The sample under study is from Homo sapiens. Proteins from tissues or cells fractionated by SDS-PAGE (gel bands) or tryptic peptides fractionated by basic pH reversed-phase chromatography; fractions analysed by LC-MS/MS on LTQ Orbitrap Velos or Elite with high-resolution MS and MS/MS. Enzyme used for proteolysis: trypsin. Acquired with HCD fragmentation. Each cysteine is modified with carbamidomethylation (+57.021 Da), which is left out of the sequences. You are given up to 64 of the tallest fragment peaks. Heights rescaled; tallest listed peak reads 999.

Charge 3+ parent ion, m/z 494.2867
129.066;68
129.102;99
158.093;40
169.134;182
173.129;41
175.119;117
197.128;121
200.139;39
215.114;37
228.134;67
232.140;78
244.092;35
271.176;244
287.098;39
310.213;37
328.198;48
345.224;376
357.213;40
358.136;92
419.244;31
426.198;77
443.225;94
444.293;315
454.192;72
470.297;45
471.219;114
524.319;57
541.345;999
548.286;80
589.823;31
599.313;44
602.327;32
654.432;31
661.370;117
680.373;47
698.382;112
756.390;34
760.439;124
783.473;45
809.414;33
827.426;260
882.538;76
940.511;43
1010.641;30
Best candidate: AGDNIKVEIPVLGR
Match confidence: very strong, 99%
Calculated monoisotopic mass: 1479.8409 Da
Organism: Homo sapiens
Measured neutral mass: 1479.838 Da
Marked peaks:
- b2, 129.066
- y1-17, 158.093
- PV-28 internal, 169.134
- y1, 175.119
- PV internal, 197.128
- NI-28 internal, 200.139
- y2-17, 215.114
- NI internal, 228.134
- y2, 232.140
- b3, 244.092
- y5^2+, 271.176
- GDN internal, 287.098
- IPV internal, 310.213
- y3-17, 328.198
- y3, 345.224
- KVE internal, 357.213
- b4, 358.136
- a5, 443.225
- y4, 444.293
- b5-17, 454.192
- IKVE internal, 470.297
- b5, 471.219
- y5-17, 524.319
- y5, 541.345
- b6, 599.313
- y6, 654.432
- b7-18, 680.373
- b7, 698.382
- y7, 783.473
- b8-18, 809.414
- b8, 827.426
- y8, 882.538
- b9, 940.511
- y9, 1010.641